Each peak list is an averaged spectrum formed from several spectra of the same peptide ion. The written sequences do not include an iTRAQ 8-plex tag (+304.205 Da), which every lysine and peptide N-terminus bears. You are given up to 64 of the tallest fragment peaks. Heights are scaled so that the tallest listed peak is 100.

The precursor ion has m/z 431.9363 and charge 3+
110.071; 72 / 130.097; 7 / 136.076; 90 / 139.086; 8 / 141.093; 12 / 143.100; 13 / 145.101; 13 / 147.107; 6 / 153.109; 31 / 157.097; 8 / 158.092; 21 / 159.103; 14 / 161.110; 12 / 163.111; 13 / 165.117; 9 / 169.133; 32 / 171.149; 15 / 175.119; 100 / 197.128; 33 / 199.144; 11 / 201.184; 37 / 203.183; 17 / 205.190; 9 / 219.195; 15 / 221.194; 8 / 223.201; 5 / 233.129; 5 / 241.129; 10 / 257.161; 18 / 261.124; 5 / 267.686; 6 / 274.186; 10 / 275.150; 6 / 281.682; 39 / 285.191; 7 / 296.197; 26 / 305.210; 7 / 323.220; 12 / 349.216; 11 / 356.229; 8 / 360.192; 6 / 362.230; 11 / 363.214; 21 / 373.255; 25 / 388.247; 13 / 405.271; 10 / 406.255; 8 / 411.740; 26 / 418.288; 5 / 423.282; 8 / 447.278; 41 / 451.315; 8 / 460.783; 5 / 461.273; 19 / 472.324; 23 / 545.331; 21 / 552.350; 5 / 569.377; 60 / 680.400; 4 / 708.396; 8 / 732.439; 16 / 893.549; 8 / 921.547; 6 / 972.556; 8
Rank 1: TRYPVVVR (prob. 0.99)
Modified residues: only the fixed ones; Monoisotopic mass: 1292.7872 Da; Matched intensity: 59%; Residues whose order the peaks leave open: none
Fragment matches: 136.076 = immonium Y; 158.092 = y1-17; 169.133 = PV-28 internal; 171.149 = VV-28 internal; 175.119 = y1; 197.128 = PV internal; 199.144 = VV internal; 233.129 = YP-28 internal; 257.161 = y2-17; 261.124 = YP internal; 274.186 = y2; 281.682 = b2^2; 285.191 = y5^2; 296.197 = PVV internal; 305.210 = cleaved tag; 356.229 = y3-17; 360.192 = YPV internal; 363.214 = b3^2; 373.255 = y3; 406.255 = b1; 411.740 = b4^2; 461.273 = b5^2; 472.324 = y4; 545.331 = b2-17; 552.350 = y5-17; 569.377 = y5; 708.396 = b3-17; 732.439 = y6; 893.549 = a5; 921.547 = b5

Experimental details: Sample from Arabidopsis thaliana. Method used for fragmentation: HCD.